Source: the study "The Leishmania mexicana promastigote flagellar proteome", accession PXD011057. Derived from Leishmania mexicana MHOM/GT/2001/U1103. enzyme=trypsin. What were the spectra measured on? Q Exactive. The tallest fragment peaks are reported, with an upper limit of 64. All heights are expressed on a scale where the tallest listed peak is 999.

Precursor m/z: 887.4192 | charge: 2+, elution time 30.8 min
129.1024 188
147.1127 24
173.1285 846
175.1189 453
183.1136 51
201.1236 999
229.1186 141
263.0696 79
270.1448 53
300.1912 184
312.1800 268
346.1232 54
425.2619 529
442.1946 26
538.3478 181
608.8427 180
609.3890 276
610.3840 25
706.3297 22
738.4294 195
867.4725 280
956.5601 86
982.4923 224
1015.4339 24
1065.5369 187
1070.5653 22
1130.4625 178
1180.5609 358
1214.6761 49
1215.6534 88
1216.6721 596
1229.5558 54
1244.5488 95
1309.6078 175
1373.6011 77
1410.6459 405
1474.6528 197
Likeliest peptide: SLVTEDM(+15.99)DEEAILHR, probability 99%
Formula: C73H120N20O29S
Theoretical neutral mass: 1772.8251 Da
Mass error: -0.7 ppm
Share of listed intensity explained: 78%
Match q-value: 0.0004
Observed mass: 1772.824 Da
Stretches of unproven order: S1-L2, D6-M7
Peak assignments:
129.1024 188 none
147.1127 24 none
173.1285 846 a2
175.1189 453 y1
183.1136 51 b2-H2O
201.1236 999 b2
229.1186 141 none
263.0696 79 internal DM(+15.99)
270.1448 53 none
300.1912 184 b3
312.1800 268 y2
346.1232 54 internal TED
425.2619 529 y3
442.1946 26 none
538.3478 181 y4
608.8427 180 none
609.3890 276 y5
610.3840 25 none
706.3297 22 none
738.4294 195 y6
867.4725 280 y7
956.5601 86 none
982.4923 224 y8
1015.4339 24 none
1065.5369 187 y9-CH4SO
1070.5653 22 none
1130.4625 178 none
1180.5609 358 y10-CH4SO
1214.6761 49 none
1215.6534 88 none
1216.6721 596 none
1229.5558 54 none
1244.5488 95 y10
1309.6078 175 y11-CH4SO
1373.6011 77 y11
1410.6459 405 y12-CH4SO
1474.6528 197 y12